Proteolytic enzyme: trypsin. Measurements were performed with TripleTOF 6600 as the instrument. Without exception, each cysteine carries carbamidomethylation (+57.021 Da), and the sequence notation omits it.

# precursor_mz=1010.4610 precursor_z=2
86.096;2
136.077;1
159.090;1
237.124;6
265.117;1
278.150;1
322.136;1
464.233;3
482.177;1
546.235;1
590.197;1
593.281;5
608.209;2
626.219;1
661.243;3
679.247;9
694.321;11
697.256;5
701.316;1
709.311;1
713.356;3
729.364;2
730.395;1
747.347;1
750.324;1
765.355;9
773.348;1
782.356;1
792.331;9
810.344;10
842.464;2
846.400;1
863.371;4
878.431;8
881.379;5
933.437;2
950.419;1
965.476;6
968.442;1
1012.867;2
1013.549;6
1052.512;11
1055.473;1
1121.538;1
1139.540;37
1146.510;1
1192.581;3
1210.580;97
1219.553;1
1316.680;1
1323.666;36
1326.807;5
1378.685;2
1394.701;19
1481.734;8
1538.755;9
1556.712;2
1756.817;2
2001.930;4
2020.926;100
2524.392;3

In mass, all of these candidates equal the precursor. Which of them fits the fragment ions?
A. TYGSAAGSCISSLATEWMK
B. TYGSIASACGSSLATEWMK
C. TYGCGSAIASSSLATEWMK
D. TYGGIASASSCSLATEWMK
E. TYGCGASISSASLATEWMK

The answer is C, TYGCGSAIASSSLATEWMK. In terms of matched b and y ions, the counts are 11 for A, 11 for B, 22 for C, 10 for D and 17 for E.

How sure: 99%
Peaks accounted for: 278.150 (y2), 464.233 (y3), 593.281 (y4), 694.321 (y5), 765.355 (y6), 878.431 (y7), 965.476 (y8), 1052.512 (y9), 1139.540 (y10), 1210.580 (y11), 1323.666 (y12), 1394.701 (y13), 1481.734 (y14), 1538.755 (y15), 265.117 (b2), 322.136 (b3), 482.177 (b4), 626.219 (b6), 697.256 (b7), 810.344 (b8), 881.379 (b9), 1556.712 (b16), 747.347 (y6-H2O), 1121.538 (y10-H2O), 1192.581 (y11-H2O), 608.209 (b6-H2O), 679.247 (b7-H2O), 792.331 (b8-H2O), 863.371 (b9-H2O), 950.419 (b10-H2O), 237.124 (a2), 782.356 (a8), 86.096 (immonium L/I), 136.077 (immonium Y), 159.090 (immonium W)